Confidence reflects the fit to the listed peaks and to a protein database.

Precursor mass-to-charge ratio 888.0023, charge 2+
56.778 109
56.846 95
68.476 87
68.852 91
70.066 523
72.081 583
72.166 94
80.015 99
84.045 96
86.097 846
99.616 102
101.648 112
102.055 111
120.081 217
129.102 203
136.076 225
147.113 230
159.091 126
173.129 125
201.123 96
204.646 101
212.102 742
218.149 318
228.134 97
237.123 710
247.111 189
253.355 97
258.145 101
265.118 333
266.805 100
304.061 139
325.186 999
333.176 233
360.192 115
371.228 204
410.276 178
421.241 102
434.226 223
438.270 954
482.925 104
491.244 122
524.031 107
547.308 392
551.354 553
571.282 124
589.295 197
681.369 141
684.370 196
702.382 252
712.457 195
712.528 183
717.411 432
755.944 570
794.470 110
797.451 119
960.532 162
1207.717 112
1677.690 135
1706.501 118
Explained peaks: 147.113 (y1), 218.149 (y2), 333.176 (y3), 434.226 (y4), 547.308 (y5), 717.411 (y7), 960.532 (y10), 755.944 (y15²⁺), 265.118 (b2), 589.295 (b5), 702.382 (b6), 129.102 (y1-H2O), 201.123 (y2-NH3), 247.111 (b2-H2O), 571.282 (b5-H2O), 684.370 (b6-H2O), 797.451 (b7-H2O), 237.123 (a2), 212.102 (int. PN), 228.134 (int. NL), 258.145 (int. IGS), 325.186 (int. PNL), 371.228 (int. LIGS), 438.270 (int. PNLL), 551.354 (int. PNLLI), 70.066 (immonium P), 72.081 (immonium V), 86.097 (immonium L/I), 136.076 (immonium Y)
Peptide: TYPNLLIGSVGIITDAK (99%)
Modifications: none | Chemical formula: C81H135N19O25 | Mass error: +1.3 ppm | Organism: Cryptococcus neoformans | Residues whose order the peaks leave open: T1-Y2, P3-L5, G8-V10, G11-I12

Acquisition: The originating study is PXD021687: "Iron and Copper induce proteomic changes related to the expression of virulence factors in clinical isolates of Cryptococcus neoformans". Organism: Cryptococcus neoformans VNI. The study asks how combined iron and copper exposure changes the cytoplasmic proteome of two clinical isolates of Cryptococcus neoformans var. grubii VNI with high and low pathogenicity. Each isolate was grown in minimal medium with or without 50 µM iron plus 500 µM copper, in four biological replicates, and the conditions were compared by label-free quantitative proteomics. The sample: strain: clinical isolate 2807 (VNI); material: cytoplasmic protein extract of yeast cells; medium: minimal medium. Digested with trypsin. Analysis was carried out on Q Exactive HF.